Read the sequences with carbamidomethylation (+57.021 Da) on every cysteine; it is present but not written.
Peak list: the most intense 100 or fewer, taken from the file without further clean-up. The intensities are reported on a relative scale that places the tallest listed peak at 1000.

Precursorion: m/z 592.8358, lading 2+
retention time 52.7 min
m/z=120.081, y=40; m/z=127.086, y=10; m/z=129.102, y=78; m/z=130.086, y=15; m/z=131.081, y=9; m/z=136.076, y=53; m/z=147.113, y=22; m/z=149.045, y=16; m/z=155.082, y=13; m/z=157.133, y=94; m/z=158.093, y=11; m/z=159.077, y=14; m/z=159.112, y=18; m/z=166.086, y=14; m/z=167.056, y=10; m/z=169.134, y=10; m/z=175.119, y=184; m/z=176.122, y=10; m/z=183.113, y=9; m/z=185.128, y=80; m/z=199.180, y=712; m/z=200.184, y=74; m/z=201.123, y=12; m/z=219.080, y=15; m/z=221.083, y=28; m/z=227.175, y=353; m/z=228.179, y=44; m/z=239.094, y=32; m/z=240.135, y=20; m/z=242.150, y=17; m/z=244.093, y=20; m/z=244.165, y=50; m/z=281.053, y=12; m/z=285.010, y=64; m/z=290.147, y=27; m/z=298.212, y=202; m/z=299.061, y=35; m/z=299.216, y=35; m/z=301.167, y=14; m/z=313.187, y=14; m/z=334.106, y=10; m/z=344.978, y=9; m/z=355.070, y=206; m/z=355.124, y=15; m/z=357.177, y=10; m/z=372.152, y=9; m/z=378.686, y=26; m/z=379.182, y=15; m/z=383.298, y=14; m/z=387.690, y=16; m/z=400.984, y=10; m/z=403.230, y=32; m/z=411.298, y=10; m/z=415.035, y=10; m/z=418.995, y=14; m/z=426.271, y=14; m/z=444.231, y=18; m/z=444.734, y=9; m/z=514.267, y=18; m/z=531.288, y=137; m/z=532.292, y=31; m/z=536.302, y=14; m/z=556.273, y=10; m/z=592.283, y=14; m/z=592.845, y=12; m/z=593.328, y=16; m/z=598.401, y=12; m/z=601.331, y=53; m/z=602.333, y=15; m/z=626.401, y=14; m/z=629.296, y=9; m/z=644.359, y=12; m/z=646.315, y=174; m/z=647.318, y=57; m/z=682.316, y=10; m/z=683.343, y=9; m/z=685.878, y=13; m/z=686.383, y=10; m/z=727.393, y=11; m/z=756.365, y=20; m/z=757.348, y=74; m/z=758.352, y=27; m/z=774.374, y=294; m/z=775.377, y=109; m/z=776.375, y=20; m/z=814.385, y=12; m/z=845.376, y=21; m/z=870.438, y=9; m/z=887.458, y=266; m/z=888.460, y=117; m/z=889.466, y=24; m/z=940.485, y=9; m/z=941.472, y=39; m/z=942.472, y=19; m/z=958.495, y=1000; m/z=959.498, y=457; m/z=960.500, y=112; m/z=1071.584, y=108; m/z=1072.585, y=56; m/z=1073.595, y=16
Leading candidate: IIALQDQLDR - 99%
Modified residues: none | Formula: C51H89N15O17 | Bond coverage: 9 of 9 | From protein: B30.2/SPRY domain-containing protein (si:ch211-14a17.10, A0A8P4GA14) | Species: Dicentrarchus labrax | Neutral mass: 1183.657 Da | Order not fixed by the main ion series: none
Fragment ions: 157.133 int IA-CO | 158.093 y1-NH3+ | 175.119 y1+ | 176.122 y1+ isotope | 185.128 int IA | 199.180 a2+ | 200.184 a2+ isotope | 227.175 b2+ | 228.179 b2+ isotope | 242.150 int LQ | 244.093 int QD | 290.147 y2+ | 298.212 b3+ | 299.216 b3+ isotope | 313.187 int ALQ | 357.177 int LQD | 372.152 int QDQ | 378.686 y6-H2O++ | 387.690 y6++ | 403.230 y3+ | 411.298 b4+ | 426.271 int IALQ | 444.231 y7++ | 444.734 y7++ isotope | 514.267 y4-NH3+ | 531.288 y4+ | 532.292 y4+ isotope | 646.315 y5+ | 647.318 y5+ isotope | 756.365 y6-H2O+ | 757.348 y6-NH3+ | 758.352 y6-NH3+ isotope | 774.374 y6+ | 775.377 y6+ isotope | 776.375 y6+ 2nd isotope | 870.438 y7-NH3+ | 887.458 y7+ | 888.460 y7+ isotope | 889.466 y7+ 2nd isotope | 940.485 y8-H2O+ | 941.472 y8-NH3+ | 942.472 y8-NH3+ isotope | 958.495 y8+ | 959.498 y8+ isotope | 960.500 y8+ 2nd isotope | 1071.584 y9+ | 1072.585 y9+ isotope | 1073.595 y9+ 2nd isotope

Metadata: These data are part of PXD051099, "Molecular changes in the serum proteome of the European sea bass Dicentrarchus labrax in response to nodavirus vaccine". The sample comes from Dicentrarchus labrax. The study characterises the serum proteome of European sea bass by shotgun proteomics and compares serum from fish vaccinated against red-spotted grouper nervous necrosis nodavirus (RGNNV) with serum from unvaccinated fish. Sample details: material: blood serum. The digestion used trypsin. For these measurements the instrument was Orbitrap Exploris 480.